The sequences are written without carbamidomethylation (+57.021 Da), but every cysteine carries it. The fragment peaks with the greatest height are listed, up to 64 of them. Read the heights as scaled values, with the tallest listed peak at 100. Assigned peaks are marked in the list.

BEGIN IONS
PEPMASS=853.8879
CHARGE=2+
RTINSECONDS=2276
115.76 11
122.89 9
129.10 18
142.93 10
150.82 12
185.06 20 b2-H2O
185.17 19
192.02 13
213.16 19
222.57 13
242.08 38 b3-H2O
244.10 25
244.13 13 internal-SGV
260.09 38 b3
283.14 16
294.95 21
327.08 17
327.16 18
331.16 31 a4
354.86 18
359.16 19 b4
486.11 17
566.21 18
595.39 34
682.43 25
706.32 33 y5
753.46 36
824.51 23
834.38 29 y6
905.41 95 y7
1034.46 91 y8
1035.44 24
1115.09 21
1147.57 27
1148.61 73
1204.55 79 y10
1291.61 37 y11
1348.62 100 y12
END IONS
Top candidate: DSGVGSGLEAQESWER
Probability: 0.99
Could also be: none
Theoretical neutral mass: 1705.7544 Da
Explained intensity: 54%
Cleavages seen: 8 of 15
Source protein: Sterol regulatory element-binding protein cleavage-activating protein (SCAP, Q12770)
Taxon: Homo sapiens

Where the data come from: Taxonomy: Homo sapiens. Peptides were generated by digestion with trypsin. These are HCD spectra.